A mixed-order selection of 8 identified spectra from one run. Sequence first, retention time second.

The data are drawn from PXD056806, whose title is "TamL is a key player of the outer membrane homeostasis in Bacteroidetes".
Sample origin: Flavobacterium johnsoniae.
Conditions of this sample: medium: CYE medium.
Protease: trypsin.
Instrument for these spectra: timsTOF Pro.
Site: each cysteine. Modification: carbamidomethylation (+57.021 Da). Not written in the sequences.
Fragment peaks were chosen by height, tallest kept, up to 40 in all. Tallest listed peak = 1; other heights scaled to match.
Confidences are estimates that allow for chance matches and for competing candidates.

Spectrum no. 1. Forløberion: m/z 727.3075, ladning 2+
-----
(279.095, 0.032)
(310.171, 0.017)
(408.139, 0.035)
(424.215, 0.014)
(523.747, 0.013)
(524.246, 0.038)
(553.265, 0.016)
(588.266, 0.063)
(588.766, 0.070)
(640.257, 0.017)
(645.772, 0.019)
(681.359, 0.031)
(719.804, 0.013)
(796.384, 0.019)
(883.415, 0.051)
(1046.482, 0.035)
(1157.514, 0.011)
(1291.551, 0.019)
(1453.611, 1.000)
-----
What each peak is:
| m/z | ion |
|---|---|
| 310.17 | y2 +YK |
| 424.22 | y3 +N |
| 553.27 | y4 +E |
| 681.36 | y5 +K |
| 796.38 | y6 +D |
| 883.42 | y7 +S |
| 1046.48 | y8 +Y |
| 523.75 | y8++ |
| 588.27 | y9++ +E |
| 645.77 | y10++ +D |
| 279.10 | b2 +YD |
| 408.14 | b3 +E |
| 1157.51 | y9-H2O |
| 1453.61 | p |
| 588.77 | y9++ isotope |
Top candidate: YDEYSDKENYK (99%)
tR = 11.5 min

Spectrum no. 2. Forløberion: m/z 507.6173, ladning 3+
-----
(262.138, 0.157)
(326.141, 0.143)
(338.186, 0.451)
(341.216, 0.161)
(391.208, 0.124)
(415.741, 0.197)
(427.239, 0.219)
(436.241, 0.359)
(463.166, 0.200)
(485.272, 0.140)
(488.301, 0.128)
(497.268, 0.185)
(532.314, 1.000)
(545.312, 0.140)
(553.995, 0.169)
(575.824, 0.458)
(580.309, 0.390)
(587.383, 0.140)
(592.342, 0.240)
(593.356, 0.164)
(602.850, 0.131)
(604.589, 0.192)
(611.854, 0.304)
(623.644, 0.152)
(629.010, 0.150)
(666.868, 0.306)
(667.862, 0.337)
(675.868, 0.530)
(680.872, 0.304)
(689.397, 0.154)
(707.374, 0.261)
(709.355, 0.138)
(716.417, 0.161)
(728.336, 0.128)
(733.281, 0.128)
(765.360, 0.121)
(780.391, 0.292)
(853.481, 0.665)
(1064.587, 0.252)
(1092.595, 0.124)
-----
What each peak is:
| m/z | ion |
|---|---|
| 262.14 | y2 +DK |
| 488.30 | y4 +LI |
| 587.38 | y5 +V |
| 716.42 | y6 +E |
| 853.48 | y7 +H |
| 427.24 | y7++ |
| 532.31 | y9++ +PI |
| 575.82 | y10++ +S |
| 675.87 | y12++ +EA |
| 666.87 | y12-H2O++ |
| 689.40 | internal PIHEVL |
Top candidate: GLEASPIHEVLIDK (99%)
tR = 58.5 min

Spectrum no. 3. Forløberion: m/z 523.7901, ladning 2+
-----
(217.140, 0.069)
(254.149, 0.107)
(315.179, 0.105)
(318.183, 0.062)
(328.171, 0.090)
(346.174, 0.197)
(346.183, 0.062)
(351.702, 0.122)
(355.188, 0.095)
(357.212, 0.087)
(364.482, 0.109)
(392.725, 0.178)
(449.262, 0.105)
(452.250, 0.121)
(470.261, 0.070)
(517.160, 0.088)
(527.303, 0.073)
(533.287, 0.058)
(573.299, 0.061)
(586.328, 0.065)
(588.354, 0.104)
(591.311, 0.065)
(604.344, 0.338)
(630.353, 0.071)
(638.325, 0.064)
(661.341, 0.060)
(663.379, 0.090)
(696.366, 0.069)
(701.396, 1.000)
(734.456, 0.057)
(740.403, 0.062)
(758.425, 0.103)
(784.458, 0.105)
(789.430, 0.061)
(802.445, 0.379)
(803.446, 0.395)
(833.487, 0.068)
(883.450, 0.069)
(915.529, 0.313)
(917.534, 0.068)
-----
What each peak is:
| m/z | ion |
|---|---|
| 604.34 | y5 |
| 701.40 | y6 +P |
| 802.45 | y7 +T |
| 915.53 | y8 +L |
| 346.18 | b3 +MLT |
| 315.18 | y2-H2O |
| 392.73 | y7-H2O++ |
| 449.26 | y8-H2O++ |
| 328.17 | b3-H2O |
| 217.14 | a2 |
| 318.18 | a3 |
| 803.45 | y7 isotope |
Top candidate: MLTPGTLWK (99%)
tR = 65.1 min

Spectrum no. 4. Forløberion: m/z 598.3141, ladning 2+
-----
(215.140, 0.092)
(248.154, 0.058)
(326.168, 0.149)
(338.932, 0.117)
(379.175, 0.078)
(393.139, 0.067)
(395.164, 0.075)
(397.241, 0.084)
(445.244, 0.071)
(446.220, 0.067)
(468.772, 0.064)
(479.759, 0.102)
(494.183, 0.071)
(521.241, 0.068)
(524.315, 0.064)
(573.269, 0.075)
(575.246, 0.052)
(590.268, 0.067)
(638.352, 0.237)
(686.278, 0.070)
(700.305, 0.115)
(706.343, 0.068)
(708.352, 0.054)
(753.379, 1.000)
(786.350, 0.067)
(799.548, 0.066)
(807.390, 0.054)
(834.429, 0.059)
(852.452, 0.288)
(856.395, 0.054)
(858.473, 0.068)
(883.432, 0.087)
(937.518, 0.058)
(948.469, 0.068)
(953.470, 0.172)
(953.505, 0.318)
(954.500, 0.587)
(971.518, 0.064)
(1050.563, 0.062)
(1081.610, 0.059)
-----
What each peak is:
| m/z | ion |
|---|---|
| 524.32 | y4 |
| 638.35 | y5 +N |
| 753.38 | y6 +D |
| 852.45 | y7 +V |
| 953.51 | y8 +T |
| 948.47 | b8 |
| 834.43 | y7-H2O |
| 326.17 | b3-H2O |
| 215.14 | a2 |
| 393.14 | internal DNY |
Top candidate: EITVDNYLTK (99%)
tR = 51.7 min

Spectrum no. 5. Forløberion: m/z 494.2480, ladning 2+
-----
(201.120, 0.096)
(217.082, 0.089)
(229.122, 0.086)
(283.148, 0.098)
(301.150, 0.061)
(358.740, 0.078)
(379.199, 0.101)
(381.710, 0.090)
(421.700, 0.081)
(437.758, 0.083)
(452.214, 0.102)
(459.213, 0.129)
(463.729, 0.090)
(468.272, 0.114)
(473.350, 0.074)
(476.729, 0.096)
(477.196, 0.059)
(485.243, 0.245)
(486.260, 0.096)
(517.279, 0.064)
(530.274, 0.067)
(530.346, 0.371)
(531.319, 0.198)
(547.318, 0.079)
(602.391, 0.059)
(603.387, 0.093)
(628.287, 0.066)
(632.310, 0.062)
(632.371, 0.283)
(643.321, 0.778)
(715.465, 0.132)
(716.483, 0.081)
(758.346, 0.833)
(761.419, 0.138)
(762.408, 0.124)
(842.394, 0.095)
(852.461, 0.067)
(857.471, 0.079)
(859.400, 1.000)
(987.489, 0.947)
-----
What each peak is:
| m/z | ion |
|---|---|
| 485.24 | y3 +YFR |
| 643.32 | y5 +GT |
| 758.35 | y6 +D |
| 859.40 | y7 +T |
| 987.49 | p |
Top candidate: KTDGTYFR (99%)
tR = 12.2 min

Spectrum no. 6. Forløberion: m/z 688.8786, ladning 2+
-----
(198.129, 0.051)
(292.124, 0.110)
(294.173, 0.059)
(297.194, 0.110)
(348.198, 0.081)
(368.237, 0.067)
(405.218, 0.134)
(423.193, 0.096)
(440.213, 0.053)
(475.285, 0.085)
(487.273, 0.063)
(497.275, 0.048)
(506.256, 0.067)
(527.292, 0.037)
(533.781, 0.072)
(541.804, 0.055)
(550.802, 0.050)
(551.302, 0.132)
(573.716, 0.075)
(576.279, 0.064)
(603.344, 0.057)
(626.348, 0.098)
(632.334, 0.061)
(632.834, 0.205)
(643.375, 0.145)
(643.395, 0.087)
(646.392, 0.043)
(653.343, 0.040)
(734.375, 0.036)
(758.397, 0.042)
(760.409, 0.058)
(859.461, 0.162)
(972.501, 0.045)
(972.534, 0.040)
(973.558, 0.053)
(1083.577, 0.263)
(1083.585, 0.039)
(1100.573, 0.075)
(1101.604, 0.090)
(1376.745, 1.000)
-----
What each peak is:
| m/z | ion |
|---|---|
| 475.29 | y4 |
| 643.38 | y6 +PA |
| 758.40 | y7 +D |
| 859.46 | y8 +T |
| 972.53 | y9 +I |
| 550.80 | y10++ +Q |
| 632.33 | y11++ +Y |
| 405.22 | b3 +IYQ |
| 734.38 | b6 +ITD |
| 1101.60 | b10 |
| 551.30 | b10++ |
| 626.35 | y6-NH3 |
| 1083.58 | y10-NH3 |
| 541.80 | y10-H2O++ |
| 1083.59 | b10-H2O |
| 1376.75 | p |
| 297.19 | internal PAK |
| 497.28 | internal PAKAE |
Top candidate: IYQITDPAKAEK (99%)
tR = 29.5 min

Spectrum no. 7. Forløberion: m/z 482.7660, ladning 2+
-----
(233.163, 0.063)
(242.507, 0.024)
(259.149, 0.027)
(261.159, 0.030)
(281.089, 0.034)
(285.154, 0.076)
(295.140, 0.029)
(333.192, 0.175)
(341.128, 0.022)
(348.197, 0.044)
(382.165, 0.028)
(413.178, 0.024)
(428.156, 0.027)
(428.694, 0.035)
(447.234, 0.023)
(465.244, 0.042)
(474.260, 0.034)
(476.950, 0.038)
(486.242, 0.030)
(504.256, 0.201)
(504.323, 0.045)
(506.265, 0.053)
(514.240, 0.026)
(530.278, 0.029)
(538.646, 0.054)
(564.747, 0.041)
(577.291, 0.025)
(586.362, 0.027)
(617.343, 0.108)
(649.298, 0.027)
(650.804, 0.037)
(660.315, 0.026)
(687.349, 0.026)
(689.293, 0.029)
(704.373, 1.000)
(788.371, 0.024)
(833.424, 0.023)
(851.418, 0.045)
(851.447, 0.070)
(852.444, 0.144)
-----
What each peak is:
| m/z | ion |
|---|---|
| 333.19 | y2 +WK |
| 447.23 | y3 +N |
| 504.26 | y4 +G |
| 617.34 | y5 +I |
| 704.37 | y6 +S |
| 851.45 | y7 +F |
| 261.16 | b2 +LF |
| 486.24 | y4-H2O |
| 687.35 | y6-NH3 |
| 833.42 | y7-H2O |
| 233.16 | a2 |
| 285.15 | internal IGN |
Top candidate: LFSIGNWK (99%)
tR = 67.8 min

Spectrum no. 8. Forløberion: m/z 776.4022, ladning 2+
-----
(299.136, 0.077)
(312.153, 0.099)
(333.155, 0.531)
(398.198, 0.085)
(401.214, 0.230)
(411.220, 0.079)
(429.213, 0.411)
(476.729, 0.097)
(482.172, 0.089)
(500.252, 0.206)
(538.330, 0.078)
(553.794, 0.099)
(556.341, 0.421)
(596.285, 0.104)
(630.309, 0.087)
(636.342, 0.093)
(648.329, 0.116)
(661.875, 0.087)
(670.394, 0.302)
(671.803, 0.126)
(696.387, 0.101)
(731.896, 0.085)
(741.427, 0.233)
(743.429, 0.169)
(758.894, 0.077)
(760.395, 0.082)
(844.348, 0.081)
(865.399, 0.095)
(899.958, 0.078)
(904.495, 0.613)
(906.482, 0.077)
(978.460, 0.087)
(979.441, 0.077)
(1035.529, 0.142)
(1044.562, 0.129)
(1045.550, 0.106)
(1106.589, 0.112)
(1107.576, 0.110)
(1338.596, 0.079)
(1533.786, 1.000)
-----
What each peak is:
| m/z | ion |
|---|---|
| 556.34 | y5 |
| 670.39 | y6 +N |
| 741.43 | y7 +A |
| 904.50 | y8 +Y |
| 1035.53 | y9 +M |
| 553.79 | y10++ +A |
| 333.16 | b3 +QGF |
| 648.33 | b6 +LAM |
| 429.21 | b4-NH3 |
| 500.25 | b5-NH3 |
| 630.31 | b6-H2O |
| 865.40 | b8-NH3 |
| 978.46 | b9-H2O |
| 979.44 | b9-NH3 |
Top candidate: QGFLAMYANPVVNK (99%)
tR = 70.1 min